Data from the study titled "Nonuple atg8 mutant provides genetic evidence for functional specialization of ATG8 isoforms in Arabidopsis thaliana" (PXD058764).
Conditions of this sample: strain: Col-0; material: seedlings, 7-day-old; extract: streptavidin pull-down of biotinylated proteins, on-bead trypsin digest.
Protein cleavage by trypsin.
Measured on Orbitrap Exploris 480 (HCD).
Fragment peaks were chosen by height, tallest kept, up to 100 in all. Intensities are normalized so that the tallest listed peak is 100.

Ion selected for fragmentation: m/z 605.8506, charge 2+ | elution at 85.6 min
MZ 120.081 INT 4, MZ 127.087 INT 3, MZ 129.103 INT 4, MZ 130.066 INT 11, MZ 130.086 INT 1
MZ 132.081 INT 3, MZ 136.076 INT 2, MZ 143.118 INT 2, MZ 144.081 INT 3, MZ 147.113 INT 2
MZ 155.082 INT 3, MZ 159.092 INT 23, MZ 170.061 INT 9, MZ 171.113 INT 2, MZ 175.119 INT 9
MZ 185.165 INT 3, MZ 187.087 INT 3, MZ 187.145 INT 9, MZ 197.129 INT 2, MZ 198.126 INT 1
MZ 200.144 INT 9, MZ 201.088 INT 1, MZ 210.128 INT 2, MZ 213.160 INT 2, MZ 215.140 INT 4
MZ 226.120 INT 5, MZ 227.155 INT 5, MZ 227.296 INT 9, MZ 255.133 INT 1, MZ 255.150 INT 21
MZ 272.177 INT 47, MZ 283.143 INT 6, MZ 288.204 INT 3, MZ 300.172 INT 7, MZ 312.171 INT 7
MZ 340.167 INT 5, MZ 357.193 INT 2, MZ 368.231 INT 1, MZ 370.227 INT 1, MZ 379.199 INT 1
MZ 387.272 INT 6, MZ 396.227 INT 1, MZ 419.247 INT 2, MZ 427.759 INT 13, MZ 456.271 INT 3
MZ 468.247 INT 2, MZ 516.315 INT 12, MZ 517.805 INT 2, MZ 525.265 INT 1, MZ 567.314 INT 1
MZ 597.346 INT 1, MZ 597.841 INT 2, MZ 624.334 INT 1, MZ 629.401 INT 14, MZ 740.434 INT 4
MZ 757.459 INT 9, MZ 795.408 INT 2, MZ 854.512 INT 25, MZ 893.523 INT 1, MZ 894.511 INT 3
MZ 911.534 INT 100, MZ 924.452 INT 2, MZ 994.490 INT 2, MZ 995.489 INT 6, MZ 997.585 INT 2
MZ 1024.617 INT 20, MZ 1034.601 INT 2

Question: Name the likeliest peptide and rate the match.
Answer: WLGPQIEVIR
Match probability: 99%
Not ruled out: nothing close

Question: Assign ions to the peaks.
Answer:
* 127.09 = int GP-CO
* 143.12 = int LG-CO
* 155.08 = int GP
* 159.09 = Imm-W
* 171.11 = int LG
* 175.12 = y1
* 185.17 = int VI-CO
* 198.13 = int PQ-CO
* 213.16 = int VI
* 226.12 = int PQ
* 272.18 = a2
* 283.14 = int GPQ
* 288.20 = y2
* 300.17 = b2
* 357.19 = b3
* 370.23 = y6-H2O 2+
* 387.27 = y3
* 396.23 = int LGPQ
* 419.25 = y7-NH3 2+
* 427.76 = y7 2+
* 456.27 = y8 2+
* 468.25 = int PQIE
* 516.32 = y4
* 567.31 = int PQIEV
* 629.40 = y5
* 740.43 = y6-NH3
* 757.46 = y6
* 854.51 = y7
* 893.52 = y8-H2O
* 894.51 = y8-NH3
* 911.53 = y8
* 1024.62 = y9

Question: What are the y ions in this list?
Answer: y1, y2, y3, y4, y5, y6, y7, y8 and y9.